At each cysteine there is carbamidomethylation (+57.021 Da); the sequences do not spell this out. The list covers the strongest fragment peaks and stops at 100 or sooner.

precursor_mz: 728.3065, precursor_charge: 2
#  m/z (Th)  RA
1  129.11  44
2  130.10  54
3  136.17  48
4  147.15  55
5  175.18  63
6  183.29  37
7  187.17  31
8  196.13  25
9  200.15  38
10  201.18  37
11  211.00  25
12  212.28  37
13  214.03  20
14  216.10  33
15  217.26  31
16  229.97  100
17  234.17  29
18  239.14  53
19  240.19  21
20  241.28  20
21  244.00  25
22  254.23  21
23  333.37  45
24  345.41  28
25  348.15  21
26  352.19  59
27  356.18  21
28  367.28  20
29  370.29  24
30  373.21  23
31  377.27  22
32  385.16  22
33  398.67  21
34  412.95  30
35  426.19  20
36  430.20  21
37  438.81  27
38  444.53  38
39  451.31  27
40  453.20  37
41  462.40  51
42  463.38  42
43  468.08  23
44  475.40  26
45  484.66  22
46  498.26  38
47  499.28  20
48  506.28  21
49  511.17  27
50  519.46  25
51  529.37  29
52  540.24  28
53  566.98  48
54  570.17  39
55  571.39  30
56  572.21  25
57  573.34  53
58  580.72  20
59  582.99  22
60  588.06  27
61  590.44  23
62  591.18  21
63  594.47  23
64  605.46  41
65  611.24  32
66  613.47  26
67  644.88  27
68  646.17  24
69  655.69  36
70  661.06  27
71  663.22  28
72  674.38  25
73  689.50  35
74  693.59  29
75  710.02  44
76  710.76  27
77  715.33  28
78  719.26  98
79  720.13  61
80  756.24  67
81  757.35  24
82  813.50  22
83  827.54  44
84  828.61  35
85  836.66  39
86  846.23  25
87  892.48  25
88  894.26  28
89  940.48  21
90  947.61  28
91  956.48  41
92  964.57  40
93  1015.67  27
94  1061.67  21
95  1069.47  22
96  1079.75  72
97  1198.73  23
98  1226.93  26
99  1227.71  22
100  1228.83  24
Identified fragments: y1 = 147.15, y3 = 333.37, y4 = 462.40, y5 = 590.44, y6 = 689.50, y6(2+) = 345.41, y7 = 836.66, y8 = 964.57, y9 = 1079.75, b3 = 377.27, y8-NH3 = 947.61, b2-H2O = 212.28, b4-NH3 = 475.40, prec-H2O(2+) = 719.26
Call: DNFDQM(+15.99)VQEGEK
Reliability: 0.99
Modifications: oxidation on M6; Molecular formula: C59H90N16O25S; Bond coverage: 8 of 11; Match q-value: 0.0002; Precursor neutral mass: 1454.598 Da; Order taken from the database: D1-F3, G10-E11

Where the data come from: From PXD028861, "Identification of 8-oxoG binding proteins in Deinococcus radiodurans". The biological material was derived from Deinococcus radiodurans R1 = ATCC 13939 = DSM 20539. Sample conditions: strain: R1 (ATCC 13939); material: whole-cell lysate; genotype: wild type; treatment: 8-oxoG-modified RNA bait; medium: TGY; time: harvested at OD600 0.8; extract: RNA affinity pull-down eluate. Proteolysis: trypsin. Ion dissociation was performed by HCD. Fragment m/z values are accurate only to about 0.5.